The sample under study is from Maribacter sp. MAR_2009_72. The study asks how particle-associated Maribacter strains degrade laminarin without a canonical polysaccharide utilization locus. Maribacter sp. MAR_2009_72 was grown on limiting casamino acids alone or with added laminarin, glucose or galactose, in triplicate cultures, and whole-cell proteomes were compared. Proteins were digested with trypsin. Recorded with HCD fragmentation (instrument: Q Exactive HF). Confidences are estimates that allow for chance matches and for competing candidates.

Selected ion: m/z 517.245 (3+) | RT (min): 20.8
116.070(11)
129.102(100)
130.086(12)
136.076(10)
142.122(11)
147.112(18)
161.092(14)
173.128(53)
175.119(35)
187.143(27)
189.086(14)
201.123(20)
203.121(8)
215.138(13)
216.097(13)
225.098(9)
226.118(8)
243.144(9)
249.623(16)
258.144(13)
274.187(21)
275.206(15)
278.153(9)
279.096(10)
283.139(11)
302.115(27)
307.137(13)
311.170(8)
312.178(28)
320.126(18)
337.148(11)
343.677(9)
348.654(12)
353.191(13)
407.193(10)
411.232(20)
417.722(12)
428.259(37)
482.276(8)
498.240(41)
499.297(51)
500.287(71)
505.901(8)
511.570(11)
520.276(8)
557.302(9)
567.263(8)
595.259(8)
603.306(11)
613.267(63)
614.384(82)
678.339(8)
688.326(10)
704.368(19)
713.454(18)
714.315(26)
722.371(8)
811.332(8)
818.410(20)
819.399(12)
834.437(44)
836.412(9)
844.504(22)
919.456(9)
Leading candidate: KYDLTTNTN[Deamidated]GEHR
Assignment confidence: 0.99
Modifications: deamidation on N9
Chemical formula: C64H100N20O25
Calculated monoisotopic mass: 1548.7168 Da
Matched intensity: 29%
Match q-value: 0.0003
From protein: Na(+)-translocating NADH-quinone reductase subunit A (nqrA, A0ABY0U1D7)
Interpreted peaks:
136.076,immonium Y
175.119,y1+
249.623,y4++
307.137,y5++
311.170,b5++
312.178,y2+
348.654,y6-H2O++
407.193,b3+
498.240,y4+
511.570,precursor-NH3+++
520.276,b4+
595.259,y5-H2O+
603.306,b5-H2O+
613.267,y5+
704.368,b6-H2O+
714.315,y6+
722.371,b6+
811.332,y7-NH3+
818.410,b7-H2O+
836.412,b7+
919.456,b8-H2O+